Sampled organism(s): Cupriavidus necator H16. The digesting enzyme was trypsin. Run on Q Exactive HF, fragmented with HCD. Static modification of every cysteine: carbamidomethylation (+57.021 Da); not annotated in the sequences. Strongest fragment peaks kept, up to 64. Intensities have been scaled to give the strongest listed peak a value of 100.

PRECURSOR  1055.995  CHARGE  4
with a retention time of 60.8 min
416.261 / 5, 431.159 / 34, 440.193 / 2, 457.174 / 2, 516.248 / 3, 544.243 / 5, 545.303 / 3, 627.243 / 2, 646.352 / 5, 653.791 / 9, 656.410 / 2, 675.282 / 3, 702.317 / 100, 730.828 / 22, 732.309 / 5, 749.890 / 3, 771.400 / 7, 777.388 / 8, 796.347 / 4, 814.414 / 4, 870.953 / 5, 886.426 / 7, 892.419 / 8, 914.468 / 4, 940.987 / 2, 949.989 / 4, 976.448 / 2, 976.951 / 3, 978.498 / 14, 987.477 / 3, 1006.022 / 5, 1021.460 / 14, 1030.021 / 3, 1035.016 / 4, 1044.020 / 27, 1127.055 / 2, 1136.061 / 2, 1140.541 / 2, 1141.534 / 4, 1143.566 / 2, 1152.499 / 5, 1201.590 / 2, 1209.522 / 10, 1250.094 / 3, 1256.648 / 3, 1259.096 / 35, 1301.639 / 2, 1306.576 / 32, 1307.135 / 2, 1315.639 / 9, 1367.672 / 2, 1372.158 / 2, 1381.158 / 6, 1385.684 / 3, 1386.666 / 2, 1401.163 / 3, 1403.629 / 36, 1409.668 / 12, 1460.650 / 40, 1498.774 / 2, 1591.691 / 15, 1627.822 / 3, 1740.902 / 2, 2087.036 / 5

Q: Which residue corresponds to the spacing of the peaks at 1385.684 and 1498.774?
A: The separation is 113.090, consistent with leucine or isoleucine (L/I) at residue mass 113.084.

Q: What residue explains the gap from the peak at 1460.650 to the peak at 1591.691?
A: The match is methionine (M): gap 131.041, residue mass 131.040.

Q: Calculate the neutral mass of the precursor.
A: It is 4219.951 Da, since (m/z − 1.00728) × 4 gives that value.

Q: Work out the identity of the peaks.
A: 702.317 -> y12 2+; 1460.650 -> y13; 1403.629 -> y12; 1259.096 -> b23 2+; 431.159 -> int PSMD; 1306.576 -> y11; 1044.020 -> b19 2+; 730.828 -> y13 2+; 1591.691 -> y14; 1021.460 -> y8; 978.498 -> b18 2+; 1409.668 -> b26 2+; 1209.522 -> y10; 1315.639 -> b24 2+; 653.791 -> y11 2+; 777.388 -> y6; 892.419 -> y7; 886.426 -> b8; 771.400 -> b7; 1381.158 -> b25 2+; 646.352 -> y5; 870.953 -> b15 2+; 1152.499 -> y9; 2087.036 -> b19; 416.261 -> y3; 544.243 -> int PSMDI; 814.414 -> b14 2+; 796.347 -> y14 2+; 1035.016 -> b19-H2O 2+; 914.468 -> b16 2+; 949.989 -> b17 2+; 545.303 -> y4; 749.890 -> b13 2+; 1385.684 -> b12; 1627.822 -> b14; 675.282 -> int PSMDIM; 1401.163 -> b26-NH3 2+; 1256.648 -> b11; 1250.094 -> b23-H2O 2+; 1740.902 -> b15; 1136.061 -> b21 2+; 1143.566 -> b10; 627.243 -> int PPGMED; 1127.055 -> b21-H2O 2+; 1367.672 -> b12-H2O; 1307.135 -> b24-NH3 2+; 940.987 -> b17-H2O 2+; 1201.590 -> b22 2+; 1498.774 -> b13; 1372.158 -> b25-H2O 2+

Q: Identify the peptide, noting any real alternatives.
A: LREGSLDDKEIELELSAGMPSMDIMGPPGMEDMTEQIR (secure, 99%)

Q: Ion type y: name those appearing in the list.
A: y3, y4, y5, y6, y7, y8, y9, y10, y11, y12, y13 and y14.